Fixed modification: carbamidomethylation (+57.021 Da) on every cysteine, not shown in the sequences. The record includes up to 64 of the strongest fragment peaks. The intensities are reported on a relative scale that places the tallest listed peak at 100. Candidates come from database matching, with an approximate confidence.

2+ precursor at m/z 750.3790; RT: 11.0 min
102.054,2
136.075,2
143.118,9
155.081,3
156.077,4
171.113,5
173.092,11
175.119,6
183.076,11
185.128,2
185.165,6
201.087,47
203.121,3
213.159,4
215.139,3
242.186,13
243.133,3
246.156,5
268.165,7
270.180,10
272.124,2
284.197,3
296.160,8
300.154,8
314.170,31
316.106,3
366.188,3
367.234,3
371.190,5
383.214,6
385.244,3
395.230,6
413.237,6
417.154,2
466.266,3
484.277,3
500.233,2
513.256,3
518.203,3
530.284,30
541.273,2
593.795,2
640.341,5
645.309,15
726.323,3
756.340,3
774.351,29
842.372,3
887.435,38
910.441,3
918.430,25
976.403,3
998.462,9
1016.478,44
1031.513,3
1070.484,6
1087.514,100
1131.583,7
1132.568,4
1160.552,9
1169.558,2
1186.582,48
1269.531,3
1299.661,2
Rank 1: EAIVAEIEDFHAR
Assignment confidence: 0.99
Modifications: none; Precursor mass error: +1.2 ppm; Matched intensity: 80%; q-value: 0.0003; Neutral mass: 1498.743 Da; Order not fixed by the main ion series: E1-A2
Peak identities:
- 175.119: y1
- 246.156: y2
- 383.214: y3
- 530.284: y4
- 645.309: y5
- 774.351: y6
- 887.435: y7
- 1016.478: y8
- 1087.514: y9
- 1186.582: y10
- 593.795: y10 2+
- 1299.661: y11
- 201.087: b2
- 314.170: b3
- 413.237: b4
- 484.277: b5
- 366.188: y3-NH3
- 513.256: y4-NH3
- 756.340: y6-H2O
- 998.462: y8-H2O
- 500.233: y8-NH3 2+
- 1070.484: y9-NH3
- 1169.558: y10-NH3
- 183.076: b2-H2O
- 296.160: b3-H2O
- 395.230: b4-H2O
- 466.266: b5-H2O
- 102.054: a1
- 173.092: a2
- 385.244: a4
- 143.118: internal VA-CO
- 171.113: internal VA
- 185.128: internal AI
- 185.165: internal IV-CO
- 213.159: internal IV
- 215.139: internal EI-CO
- 243.133: internal EI
- 284.197: internal AIV
- 300.154: internal VAE

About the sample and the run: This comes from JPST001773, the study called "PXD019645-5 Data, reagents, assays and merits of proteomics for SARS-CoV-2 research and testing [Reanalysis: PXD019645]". Digestion enzyme: trypsin. Measured on Orbitrap Fusion Lumos.